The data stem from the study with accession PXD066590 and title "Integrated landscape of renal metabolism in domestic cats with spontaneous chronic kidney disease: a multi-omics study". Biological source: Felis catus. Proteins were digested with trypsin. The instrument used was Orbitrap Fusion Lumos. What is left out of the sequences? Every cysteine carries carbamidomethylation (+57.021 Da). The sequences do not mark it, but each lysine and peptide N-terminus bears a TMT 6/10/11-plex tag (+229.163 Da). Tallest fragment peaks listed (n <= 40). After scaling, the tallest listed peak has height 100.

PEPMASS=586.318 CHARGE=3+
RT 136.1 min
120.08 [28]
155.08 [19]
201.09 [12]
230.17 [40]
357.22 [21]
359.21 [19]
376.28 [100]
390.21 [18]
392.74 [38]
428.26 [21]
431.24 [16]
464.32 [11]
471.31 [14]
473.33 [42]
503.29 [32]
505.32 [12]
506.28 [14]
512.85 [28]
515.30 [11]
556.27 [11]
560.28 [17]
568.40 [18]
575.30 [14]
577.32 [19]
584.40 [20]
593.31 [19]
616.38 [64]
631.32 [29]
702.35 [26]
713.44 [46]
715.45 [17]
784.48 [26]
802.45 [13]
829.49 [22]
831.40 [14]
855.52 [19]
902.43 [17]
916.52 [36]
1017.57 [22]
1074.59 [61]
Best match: VAALEAAAEAAEAAGGR
Estimated confidence: 99%
Modifications: only the fixed ones
Calculated mass: 1755.9318 Da
Matched intensity: 28%
Cleavages seen: 10 of 16
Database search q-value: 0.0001
From protein: Multimerin 2 (MMRN2, A0ABI7WMI4)
Residues: 647-663
Protein's organism: Felis catus
Residues the ladder does not order: V1-A3, A13-R17
Fragment ions: 230.17 is intact tag; 431.24 is y5; 471.31 is b3; 560.28 is y6; 584.40 is b4; 631.32 is y7; 702.35 is y8; 713.44 is b5; 784.48 is b6; 831.40 is y9; 855.52 is b7; 902.43 is y10